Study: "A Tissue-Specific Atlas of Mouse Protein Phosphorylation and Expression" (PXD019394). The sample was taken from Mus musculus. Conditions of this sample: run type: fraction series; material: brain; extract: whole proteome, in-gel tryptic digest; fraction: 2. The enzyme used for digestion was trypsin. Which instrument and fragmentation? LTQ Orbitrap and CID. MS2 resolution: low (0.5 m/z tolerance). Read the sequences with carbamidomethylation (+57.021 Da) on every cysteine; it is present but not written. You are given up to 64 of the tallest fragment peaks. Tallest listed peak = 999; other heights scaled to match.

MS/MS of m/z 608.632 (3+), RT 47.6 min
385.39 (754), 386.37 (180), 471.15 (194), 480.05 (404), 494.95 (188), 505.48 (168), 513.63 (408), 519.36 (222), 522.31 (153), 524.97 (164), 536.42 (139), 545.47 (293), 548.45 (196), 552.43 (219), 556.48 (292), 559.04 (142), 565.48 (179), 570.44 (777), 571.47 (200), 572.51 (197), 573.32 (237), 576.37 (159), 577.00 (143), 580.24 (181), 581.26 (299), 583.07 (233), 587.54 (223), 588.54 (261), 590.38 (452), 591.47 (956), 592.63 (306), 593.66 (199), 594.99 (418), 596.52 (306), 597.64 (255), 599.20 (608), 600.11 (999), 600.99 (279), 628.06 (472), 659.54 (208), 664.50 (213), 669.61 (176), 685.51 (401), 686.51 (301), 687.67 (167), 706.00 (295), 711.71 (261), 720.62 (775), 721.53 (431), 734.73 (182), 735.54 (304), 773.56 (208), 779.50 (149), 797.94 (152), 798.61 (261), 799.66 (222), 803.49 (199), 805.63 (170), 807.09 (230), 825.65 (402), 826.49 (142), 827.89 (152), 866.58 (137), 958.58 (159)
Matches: {"IHDQAVAMCLDGQPLR": 0.99}
Elemental formula: C76H126N24O24S2 | Matched intensity: 35% | Backbone bonds with an ion: 9 of 15 | Protein: Neuroblastoma amplified sequence (Nbas, E9Q411) | Protein positions: 1986-2001 | Observed mass: 1822.874 Da | Order taken from the database: I1-A5, G12-Q13, P14-L15
Peaks accounted for: 570.44 [y5+], 720.62 [b13++], 385.39 [y3+], 628.06 [b11++], 513.63 [y4+ or b9++], 480.05 [y8++], 825.65 [b15++], 685.51 [y6+], 735.54 [b7+], 545.47 [y9++], 798.61 [y7+], 552.43 [y5-H2O+], 664.50 [b6+], 571.47 [y5+ iso1], 386.37 [y3+ iso1], 565.48 [b5+], 958.58 [y8+], 866.58 [b8+]